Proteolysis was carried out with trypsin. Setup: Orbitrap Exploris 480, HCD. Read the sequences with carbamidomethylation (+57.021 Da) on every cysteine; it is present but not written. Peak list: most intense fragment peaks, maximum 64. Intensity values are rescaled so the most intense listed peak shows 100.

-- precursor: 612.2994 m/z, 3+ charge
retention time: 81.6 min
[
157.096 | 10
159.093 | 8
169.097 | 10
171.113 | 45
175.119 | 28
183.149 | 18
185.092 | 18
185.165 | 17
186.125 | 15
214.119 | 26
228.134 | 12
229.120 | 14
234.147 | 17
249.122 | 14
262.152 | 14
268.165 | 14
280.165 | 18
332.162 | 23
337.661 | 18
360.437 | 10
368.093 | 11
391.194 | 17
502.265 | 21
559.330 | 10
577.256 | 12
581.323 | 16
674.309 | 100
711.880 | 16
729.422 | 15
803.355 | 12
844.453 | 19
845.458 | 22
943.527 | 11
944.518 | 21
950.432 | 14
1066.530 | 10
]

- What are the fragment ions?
  y1 +R at 175.119; y2 +S at 262.152; y3 +E at 391.194; y5 +AD at 577.256; y6 +P at 674.309; y6++ at 337.661; y7 +E at 803.355; y8 +F at 950.432; b2 +VN at 214.119; a2 at 186.125

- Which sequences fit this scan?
  VNVAEGTLTFEPADESR
Confidence: near certain, 99%

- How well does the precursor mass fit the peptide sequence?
  A theoretical m/z of 612.2988 puts the error at +1.0 ppm.

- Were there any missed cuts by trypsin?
  It has none.

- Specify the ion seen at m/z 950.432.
  At m/z 950.432 the ion is y8, which denotes the last 8 residues (FEPADESR), charge 1+.

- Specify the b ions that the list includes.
  b2.